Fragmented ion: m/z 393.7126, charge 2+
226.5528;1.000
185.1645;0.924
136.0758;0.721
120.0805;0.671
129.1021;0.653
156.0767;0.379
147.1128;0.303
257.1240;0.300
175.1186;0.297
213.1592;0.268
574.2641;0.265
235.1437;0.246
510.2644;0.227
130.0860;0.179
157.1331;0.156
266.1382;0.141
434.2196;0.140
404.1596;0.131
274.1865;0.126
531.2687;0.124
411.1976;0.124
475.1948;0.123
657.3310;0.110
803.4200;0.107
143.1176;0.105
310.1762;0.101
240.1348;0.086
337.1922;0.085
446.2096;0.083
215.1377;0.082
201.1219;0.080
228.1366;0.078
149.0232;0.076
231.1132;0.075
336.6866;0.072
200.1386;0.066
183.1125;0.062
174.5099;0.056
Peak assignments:
  156.0767 y1
  257.1240 y2
  404.1596 y3
  475.1948 y4
  574.2641 y5
  213.1592 b2
  411.1976 y4-CH4SO
  510.2644 y5-CH4SO
  185.1645 a2
Assignment: VIVAM(ox)TH
Posterior probability: 0.99
Next best: nothing close
Chemical formula: C34H59N9O10S
Monoisotopic mass: 785.4106 Da
Error: +0.1 ppm
Bonds covered: 5 of 6
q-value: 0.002
Source protein: 3-oxoacid CoA-transferase, B subunit (Ferpe_0537, H9UAY2)
Position in protein: 140-146
Organism: Fervidobacterium pennivorans
Measured neutral mass: 785.411 Da
Cleavage: one end was not made by the enzyme

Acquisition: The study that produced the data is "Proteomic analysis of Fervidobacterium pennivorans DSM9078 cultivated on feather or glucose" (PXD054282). Origin (species): Fervidobacterium pennivorans DSM 9078. Conditions of this sample: strain: DSM 9078; genome: CP003260. Proteins were digested with trypsin. The instrument used was Orbitrap Exploris 480.